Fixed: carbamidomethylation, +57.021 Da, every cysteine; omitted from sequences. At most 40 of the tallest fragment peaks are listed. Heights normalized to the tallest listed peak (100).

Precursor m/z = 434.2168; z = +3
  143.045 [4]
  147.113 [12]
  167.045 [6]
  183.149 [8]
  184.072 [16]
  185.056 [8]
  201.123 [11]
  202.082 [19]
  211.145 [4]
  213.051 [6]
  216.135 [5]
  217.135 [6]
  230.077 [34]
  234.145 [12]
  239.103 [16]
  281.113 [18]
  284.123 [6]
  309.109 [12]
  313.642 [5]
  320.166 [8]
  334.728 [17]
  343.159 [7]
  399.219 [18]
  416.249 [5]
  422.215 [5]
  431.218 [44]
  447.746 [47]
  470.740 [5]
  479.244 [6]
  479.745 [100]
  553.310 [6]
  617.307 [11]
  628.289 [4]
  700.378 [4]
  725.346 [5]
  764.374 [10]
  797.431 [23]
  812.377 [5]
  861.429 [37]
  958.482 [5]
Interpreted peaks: y1 +K = 147.11; y2 +S = 234.15; y5 +HM(+15.99)V = 617.31; y6 +F = 764.37; y7 +P = 861.43; y7^2+ = 431.22; y8 +P = 958.48; y8^2+ = 479.75; y8^3+ = 320.17; b2 +ND = 230.08; b3 +L = 343.16; y2-H2O = 216.14; y4-CH4SO = 416.25; y5-CH4SO = 553.31; y6-CH4SO = 700.38; y7-CH4SO = 797.43; y7-CH4SO^2+ = 399.22; y7-H2O^2+ = 422.22; y8-CH4SO^2+ = 447.75; y8-H2O^2+ = 470.74; b2-NH3 = 213.05; a2 = 202.08; int LP-CO = 183.15; int LP = 211.15; int PFHM(+15.99)V = 628.29; int PPFHM(+15.99)V = 725.35
Peptide matches:
* NDLPPFHM(+15.99)VSK [0.99]
PTMs: oxidation on M8
Chemical formula: C58H89N15O17S
Precursor error: +0.3 ppm
Share of listed intensity explained: 77%
Protein: Serpin domain-containing protein (RvY_19457-1, A0A1D1WAA6)
Neutral mass: 1299.629 Da
Residues the ladder does not order: N1-D2, H7-V9

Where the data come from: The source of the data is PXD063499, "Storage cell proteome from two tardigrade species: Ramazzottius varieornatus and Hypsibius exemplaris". Species listed for the study: Ramazzottius varieornatus and Hypsibius exemplaris. Two tardigrade species with different desiccation tolerance were compared by proteomics of their isolated storage cells, aiming to identify protein differences that could explain the tolerance disparity. Storage cells were isolated from starved adult animals of each species. Proteins were digested with trypsin. The measurements used Orbitrap Exploris 480 as the mass spectrometer and HCD for fragmentation.